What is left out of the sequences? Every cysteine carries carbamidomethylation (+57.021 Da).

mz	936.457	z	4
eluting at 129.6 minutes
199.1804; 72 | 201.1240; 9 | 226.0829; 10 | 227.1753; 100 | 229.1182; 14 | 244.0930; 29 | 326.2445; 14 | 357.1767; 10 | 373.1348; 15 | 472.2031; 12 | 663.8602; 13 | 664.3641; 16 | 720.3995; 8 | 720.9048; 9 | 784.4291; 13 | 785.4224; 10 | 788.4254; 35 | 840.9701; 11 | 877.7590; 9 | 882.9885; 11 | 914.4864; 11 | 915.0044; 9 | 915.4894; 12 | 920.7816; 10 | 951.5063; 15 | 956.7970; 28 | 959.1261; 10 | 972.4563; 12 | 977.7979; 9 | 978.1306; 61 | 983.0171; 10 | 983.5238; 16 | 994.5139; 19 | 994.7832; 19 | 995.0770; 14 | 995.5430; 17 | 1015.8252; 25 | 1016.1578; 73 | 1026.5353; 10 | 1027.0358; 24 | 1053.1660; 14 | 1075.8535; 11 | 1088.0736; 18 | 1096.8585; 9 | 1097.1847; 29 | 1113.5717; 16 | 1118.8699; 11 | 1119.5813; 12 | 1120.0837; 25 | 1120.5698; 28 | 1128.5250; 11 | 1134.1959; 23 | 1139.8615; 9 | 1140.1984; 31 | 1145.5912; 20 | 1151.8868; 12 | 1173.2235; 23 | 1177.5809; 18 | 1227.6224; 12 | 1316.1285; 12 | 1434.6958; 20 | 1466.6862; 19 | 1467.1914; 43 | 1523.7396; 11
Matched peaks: [(227.1753, "b2"), (1016.1578, "y26+++ iso1"), (199.1804, "a2"), (978.1306, "y25+++"), (1467.1914, "y25++ iso1"), (788.4254, "y7"), (1140.1984, "y29+++ iso1"), (1097.1847, "y28+++ iso1"), (244.0930, "int(EN)"), (1120.0837, "y19++ iso1"), (1015.8252, "y26+++"), (1027.0358, "y18++ iso1"), (1466.6862, "y25++"), (1113.5717, "y10"), (983.5238, "b9"), (664.3641, "y12++ iso1"), (373.1348, "int(ENE)"), (229.1182, "int(VE)"), (326.2445, "b3"), (784.4291, "y14++"), (663.8602, "y12++"), (1119.5813, "y19++"), (472.2031, "int(VENE)"), (1316.1285, "y22++"), (840.9701, "y15++"), (914.4864, "y16++"), (920.7816, "y23+++"), (226.0829, "int(EN-H2O)"), (959.1261, "y24+++"), (1026.5353, "y18++"), (357.1767, "int(NEI)"), (983.0171, "y17++"), (1096.8585, "y28+++"), (1139.8615, "y29+++"), (877.7590, "y22+++"), (201.1240, "int(VE-CO)"), (720.9048, "y13++ iso1"), (720.3995, "y13++")]
Sequence: ILVENEIGDEN[Deamidated]YDWSHM[Oxidation]LQIGRPLDGESVIQR
Posterior probability: 0.65
Lower-ranked matches: another sequence or form 0.35
Measured neutral mass: 3741.799 Da

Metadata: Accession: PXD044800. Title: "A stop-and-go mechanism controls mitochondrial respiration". Species sampled: Saccharomyces cerevisiae. The study asks how assembly of respiratory complex IV and ATP synthase (complex V) is coordinated in yeast mitochondria, identifying the protein Mra1 as a brake on complex IV assembly. Mitochondria from wild-type and knockout yeast were analysed by complexome profiling (blue-native gel slices) and by differential label-free proteomics of triplicate mitochondrial preparations. Conditions of this sample: material: mitochondria. Digest: trypsin. Acquired on Orbitrap Exploris 480.